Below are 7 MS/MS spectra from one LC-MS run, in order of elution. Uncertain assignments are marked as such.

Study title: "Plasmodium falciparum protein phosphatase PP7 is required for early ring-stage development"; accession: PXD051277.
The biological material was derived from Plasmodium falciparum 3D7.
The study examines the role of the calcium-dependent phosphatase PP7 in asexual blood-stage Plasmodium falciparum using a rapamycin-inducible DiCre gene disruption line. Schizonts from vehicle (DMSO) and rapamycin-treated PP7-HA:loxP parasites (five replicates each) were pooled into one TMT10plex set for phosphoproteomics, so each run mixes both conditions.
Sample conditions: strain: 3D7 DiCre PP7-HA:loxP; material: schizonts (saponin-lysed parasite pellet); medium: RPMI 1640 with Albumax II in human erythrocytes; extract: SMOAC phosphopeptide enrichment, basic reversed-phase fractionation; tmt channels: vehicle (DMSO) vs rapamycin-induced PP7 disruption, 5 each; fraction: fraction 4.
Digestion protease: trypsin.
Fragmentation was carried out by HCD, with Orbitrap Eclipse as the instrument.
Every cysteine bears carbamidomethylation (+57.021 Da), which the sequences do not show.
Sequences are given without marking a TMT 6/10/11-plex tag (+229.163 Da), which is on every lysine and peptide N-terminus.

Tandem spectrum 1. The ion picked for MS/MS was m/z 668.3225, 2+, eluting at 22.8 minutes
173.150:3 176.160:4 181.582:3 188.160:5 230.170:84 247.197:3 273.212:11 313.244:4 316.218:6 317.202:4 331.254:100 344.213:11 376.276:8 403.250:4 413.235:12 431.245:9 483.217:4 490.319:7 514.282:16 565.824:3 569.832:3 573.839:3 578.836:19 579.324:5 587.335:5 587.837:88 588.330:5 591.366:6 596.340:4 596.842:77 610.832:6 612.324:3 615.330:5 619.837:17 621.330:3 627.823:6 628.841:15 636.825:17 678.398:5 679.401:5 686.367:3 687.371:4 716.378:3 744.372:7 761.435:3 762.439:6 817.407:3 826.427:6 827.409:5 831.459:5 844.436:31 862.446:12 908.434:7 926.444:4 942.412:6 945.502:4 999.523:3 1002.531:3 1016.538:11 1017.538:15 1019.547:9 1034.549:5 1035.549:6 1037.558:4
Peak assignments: y1 376.276; y2 490.319; y3 591.366; y4 678.398; b1 344.213; y5-CH4SO 761.435; b2-H3PO4 413.235; a1 316.218; a2 483.217; cleaved tag 230.170
Likeliest peptide: NS[Phospho]M[Oxidation]STNK
Confidence: low
Next best: NSM[Oxidation]S[Phospho]TNK (very low)
Species: Plasmodium falciparum

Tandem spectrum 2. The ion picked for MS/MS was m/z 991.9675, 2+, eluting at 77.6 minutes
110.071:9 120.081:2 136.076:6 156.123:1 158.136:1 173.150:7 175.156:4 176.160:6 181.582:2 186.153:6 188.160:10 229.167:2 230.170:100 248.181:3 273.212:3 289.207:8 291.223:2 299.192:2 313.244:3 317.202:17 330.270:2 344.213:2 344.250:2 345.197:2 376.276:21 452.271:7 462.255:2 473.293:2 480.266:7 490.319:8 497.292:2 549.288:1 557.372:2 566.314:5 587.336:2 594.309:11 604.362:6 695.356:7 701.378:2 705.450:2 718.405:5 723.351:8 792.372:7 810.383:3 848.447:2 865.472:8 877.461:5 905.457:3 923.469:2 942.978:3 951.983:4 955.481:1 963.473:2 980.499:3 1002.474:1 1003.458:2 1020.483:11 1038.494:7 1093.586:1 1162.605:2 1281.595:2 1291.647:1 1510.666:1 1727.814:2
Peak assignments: y1 376.276; y2 490.319; y3 604.362; y4 718.405; y5 865.472; y6 980.499; y7 1093.586; b1 317.202; b2 480.266; b3 594.309; b4 723.351; y2-NH3 473.293; y3-NH3 587.336; y4-NH3 701.378; y5-NH3 848.447; y6-NH3 963.473; y8-H3PO4 1162.605; y9-H3PO4 1291.647; b2-H2O 462.255; b5-H3PO4 792.372; b6-H3PO4 905.457; b7-H3PO4 1020.483; b9-H3PO4 1281.595; a1 289.207; a2 452.271; a3 566.314; a4 695.356; precursor-H3PO4^2+ 942.978; imm(F) 120.081; imm(Y) 136.076; cleaved tag 230.170
Likeliest peptide: SYNES[Phospho]LDFNNNK
Confidence: very high
Modifications: phosphorylation on S5
Chemical formula: C77[13C]8H130N19[15N]2O31P
Species: Plasmodium falciparum

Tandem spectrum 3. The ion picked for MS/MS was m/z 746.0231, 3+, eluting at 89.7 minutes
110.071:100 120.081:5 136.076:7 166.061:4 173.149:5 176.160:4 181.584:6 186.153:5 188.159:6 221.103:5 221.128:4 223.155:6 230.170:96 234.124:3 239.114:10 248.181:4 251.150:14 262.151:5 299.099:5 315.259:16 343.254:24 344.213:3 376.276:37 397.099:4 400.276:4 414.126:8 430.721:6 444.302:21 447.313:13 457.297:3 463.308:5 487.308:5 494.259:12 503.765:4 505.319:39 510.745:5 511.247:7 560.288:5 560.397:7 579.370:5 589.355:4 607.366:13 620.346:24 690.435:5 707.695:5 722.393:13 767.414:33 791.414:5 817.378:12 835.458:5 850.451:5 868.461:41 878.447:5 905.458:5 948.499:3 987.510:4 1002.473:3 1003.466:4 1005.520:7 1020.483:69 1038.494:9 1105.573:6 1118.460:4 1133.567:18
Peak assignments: y1 376.276; y2 505.319; y3 620.346; y4 767.414; y5 868.461; y6 1005.520; b1 343.254; b2 444.302; b3 607.366; b4 722.393; b7 1118.460; y2-H2O 487.308; y5-H2O 850.451; y6-H2O 987.510; y6-H2O^2+ 494.259; b3-H2O 589.355; b5-H3PO4 791.414; b6-H3PO4 905.458; b7-H3PO4 1020.483; b8-H3PO4 1133.567; a1 315.259; a3 579.370; int. HT-H2O 221.103; int. LH-CO 223.155; int. HT 239.114; int. LH 251.150; imm(H) 110.071; imm(F) 120.081; imm(Y) 136.076; cleaved tag 230.170
Likeliest peptide: ITYDS[Phospho]NDLHTFDEK
Confidence: very high
Modifications: phosphorylation on S5
Chemical formula: C90[13C]8H149N20[15N]2O35P
Species: Plasmodium falciparum

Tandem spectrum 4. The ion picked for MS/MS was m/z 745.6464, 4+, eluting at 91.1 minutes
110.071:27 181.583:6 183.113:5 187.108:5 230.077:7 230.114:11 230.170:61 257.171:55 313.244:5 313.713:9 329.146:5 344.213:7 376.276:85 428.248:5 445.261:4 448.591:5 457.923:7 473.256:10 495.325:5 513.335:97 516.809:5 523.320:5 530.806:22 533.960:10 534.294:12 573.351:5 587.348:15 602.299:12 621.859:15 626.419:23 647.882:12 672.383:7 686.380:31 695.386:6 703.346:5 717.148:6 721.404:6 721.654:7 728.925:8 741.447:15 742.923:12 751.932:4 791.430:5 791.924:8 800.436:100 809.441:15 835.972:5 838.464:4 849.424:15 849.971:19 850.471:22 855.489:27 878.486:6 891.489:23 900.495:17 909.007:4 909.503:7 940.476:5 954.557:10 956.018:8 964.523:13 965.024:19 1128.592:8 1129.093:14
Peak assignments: y1 376.276; y2 513.335; y2^2+ 257.171; y3 626.419; y3^2+ 313.713; y4 741.447; y5 855.489; y5^2+ 428.248; y6 954.557; b1 344.213; b2 473.256; b3 602.299; b4 703.346; b5^2+ 530.806; b6^2+ 587.348; b10^2+ 849.424; y2-H2O 495.325; y5-NH3 838.464; b7-H3PO4^2+ 621.859; b8-H3PO4^2+ 686.380; b9-H3PO4^2+ 742.923; b10-H3PO4^2+ 800.436; b11-H3PO4^2+ 849.971; b12-H3PO4^2+ 900.495; b12-H2O^2+ 940.476; b13-H3PO4^2+ 964.523; b16-H3PO4^2+ 1128.592; a2 445.261; int. ND 230.077; int. TQ 230.114; int. VND 329.146; imm(H) 110.071; cleaved tag 230.170; b11-H3PO4^2+ 13C 850.471; b13-H3PO4^2+ 13C 965.024; b16-H3PO4^2+ 13C 1129.093
Likeliest peptide: NEETKLS[Phospho]EIDVTQVNDIHK
Confidence: very high
Modifications: phosphorylation on S7
Chemical formula: C117[13C]12H215N29[15N]3O45P
Species: Plasmodium falciparum

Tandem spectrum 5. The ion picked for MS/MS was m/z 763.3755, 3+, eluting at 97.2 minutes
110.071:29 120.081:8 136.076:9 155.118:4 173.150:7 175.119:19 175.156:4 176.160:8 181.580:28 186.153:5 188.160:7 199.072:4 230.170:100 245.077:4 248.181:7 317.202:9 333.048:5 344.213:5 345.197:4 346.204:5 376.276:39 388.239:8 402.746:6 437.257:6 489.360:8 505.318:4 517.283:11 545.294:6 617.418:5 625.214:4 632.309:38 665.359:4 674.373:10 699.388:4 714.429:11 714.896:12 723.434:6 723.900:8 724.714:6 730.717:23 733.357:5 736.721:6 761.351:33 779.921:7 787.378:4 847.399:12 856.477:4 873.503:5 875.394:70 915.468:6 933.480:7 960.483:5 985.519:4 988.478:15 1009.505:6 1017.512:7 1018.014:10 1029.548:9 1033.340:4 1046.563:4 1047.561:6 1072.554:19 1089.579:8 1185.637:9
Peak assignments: y1 175.119; y5^2+ 346.204; y6^2+ 402.746; b1 317.202; b2 388.239; b3 517.283; b4 632.309; b5 761.351; b6 875.394; b7 988.478; y5-NH3 674.373; y7-H3PO4 873.503; y7-H3PO4^2+ 437.257; y9-H3PO4 1089.579; y9-H3PO4^2+ 545.294; y13-H3PO4^2+ 779.921; a5 733.357; a6 847.399; a7 960.483; precursor-H3PO4^3+ 730.717; imm(F) 120.081; cleaved tag 230.170
Likeliest peptide: SAEDENILSES[Phospho]IFVNRR
Confidence: high
Modifications: phosphorylation on S11
Chemical formula: C91[13C]4H156N26[15N]O36P
Species: Plasmodium falciparum

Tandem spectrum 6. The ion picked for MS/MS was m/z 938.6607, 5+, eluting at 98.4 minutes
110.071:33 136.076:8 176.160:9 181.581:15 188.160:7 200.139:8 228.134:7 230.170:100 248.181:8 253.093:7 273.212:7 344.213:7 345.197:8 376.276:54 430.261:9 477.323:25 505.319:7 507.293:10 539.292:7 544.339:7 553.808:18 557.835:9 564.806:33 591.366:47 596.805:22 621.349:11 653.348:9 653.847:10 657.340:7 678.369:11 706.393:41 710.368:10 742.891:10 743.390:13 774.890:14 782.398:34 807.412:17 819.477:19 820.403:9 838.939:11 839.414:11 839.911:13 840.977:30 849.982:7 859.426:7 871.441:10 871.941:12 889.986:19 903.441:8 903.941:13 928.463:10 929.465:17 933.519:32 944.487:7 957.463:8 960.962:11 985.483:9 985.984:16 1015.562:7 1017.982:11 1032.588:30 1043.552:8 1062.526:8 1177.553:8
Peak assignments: y1 376.276; y2 477.323; y3 591.366; y4 706.393; y5 819.477; y6 933.519; y7 1032.588; b1 344.213; b5^2+ 539.292; b6^2+ 596.805; b7^2+ 653.348; b8^2+ 710.368; b9^2+ 774.890; b10^2+ 839.414; b11^2+ 903.441; y7-NH3 1015.562; a2 430.261; imm(H) 110.071; imm(Y) 136.076; cleaved tag 230.170; b7^2+ 13C 653.847; b10^2+ 13C 839.911; b11^2+ 13C 903.941
Likeliest peptide: NNM[Oxidation]KDDINEEQNNIDEIYKS[Phospho]DDHVVNLDNTK
Confidence: low
Next best: NNM[Oxidation]KDDINEEQNNIDEIY[Phospho]KSDDHVVNLDNTK (very low)
Species: Plasmodium falciparum

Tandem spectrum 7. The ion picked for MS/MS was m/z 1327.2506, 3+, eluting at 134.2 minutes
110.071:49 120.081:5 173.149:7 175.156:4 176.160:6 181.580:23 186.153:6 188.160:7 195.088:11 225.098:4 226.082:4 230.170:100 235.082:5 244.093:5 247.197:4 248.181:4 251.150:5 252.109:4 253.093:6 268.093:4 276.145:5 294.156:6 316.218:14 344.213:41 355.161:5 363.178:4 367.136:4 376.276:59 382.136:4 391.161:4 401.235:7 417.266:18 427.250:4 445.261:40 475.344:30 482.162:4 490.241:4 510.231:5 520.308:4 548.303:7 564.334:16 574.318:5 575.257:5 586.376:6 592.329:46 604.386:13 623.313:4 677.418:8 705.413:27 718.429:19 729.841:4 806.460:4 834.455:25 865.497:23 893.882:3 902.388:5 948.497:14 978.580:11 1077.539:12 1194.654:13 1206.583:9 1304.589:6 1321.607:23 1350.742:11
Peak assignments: y1 376.276; y2 475.344; y3 604.386; y4 718.429; y5 865.497; y6 978.580; y8 1194.654; y10 1350.742; b1 344.213; b2 445.261; b3 592.329; b4 705.413; b5 834.455; b6 948.497; b7 1077.539; b8 1206.583; b9 1321.607; b10^2+ 729.841; y3-H2O 586.376; b2-H2O 427.250; b3-H2O 574.318; b9-NH3 1304.589; a1 316.218; a2 417.266; a3 564.334; a4 677.418; a5 806.460; int. HG 195.088; int. DH-CO 225.098; int. EN-H2O 226.082; int. EN 244.093; int. LH 251.150; int. HN 252.109; int. DH 253.093; int. HGV 294.156; int. DHN 367.136; int. EDH 382.136; int. FNE 391.161; int. DHND 482.162; imm(H) 110.071; imm(F) 120.081; cleaved tag 230.170
Likeliest peptide: NTFLENEEDHNDDNS[Phospho]S[Phospho]ELHGVSEIFNEVK
Confidence: very high
Modifications: phosphorylation on S15 and phosphorylation on S16
Chemical formula: C157[13C]8H251N41[15N]2O67P2
Species: Plasmodium falciparum